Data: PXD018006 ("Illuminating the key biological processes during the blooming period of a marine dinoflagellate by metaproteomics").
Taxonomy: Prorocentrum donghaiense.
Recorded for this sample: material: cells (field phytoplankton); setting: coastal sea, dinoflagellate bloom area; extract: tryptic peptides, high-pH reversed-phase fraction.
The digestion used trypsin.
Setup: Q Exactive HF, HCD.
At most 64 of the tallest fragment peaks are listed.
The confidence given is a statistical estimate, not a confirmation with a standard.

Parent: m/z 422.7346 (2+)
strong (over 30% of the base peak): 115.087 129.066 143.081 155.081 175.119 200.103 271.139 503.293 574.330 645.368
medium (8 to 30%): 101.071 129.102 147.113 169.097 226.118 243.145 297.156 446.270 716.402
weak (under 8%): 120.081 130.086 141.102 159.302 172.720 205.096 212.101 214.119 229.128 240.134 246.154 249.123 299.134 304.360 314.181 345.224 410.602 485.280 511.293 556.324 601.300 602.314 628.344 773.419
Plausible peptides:
  AGAAAGTVAR - 85%
  AGAAAASVAR - 15%
The fragments do not clearly separate these candidates.
Modified residues: none
Chemical formula: C34H61N13O12
Cleavages seen: 9 of 9
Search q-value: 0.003
Observed mass: 843.455 Da
Assigned peaks (top candidate): a2 at 101.071 | int. AA-CO at 115.087 | b2 at 129.066 | int. AA at 143.081 | y1 at 175.119 | b3 at 200.103 | int. AAA at 214.119 | y2-NH3 at 229.128 | y5-H2O^2+ at 243.145 | y2 at 246.154 | b4 at 271.139 | y7-H2O^2+ at 314.181 | y3 at 345.224 | y4 at 446.270 | y5-H2O at 485.280 | y5 at 503.293 | y6-H2O at 556.324 | y6 at 574.330 | y7-NH3 at 628.344 | y7 at 645.368 | y8 at 716.402 | y9 at 773.419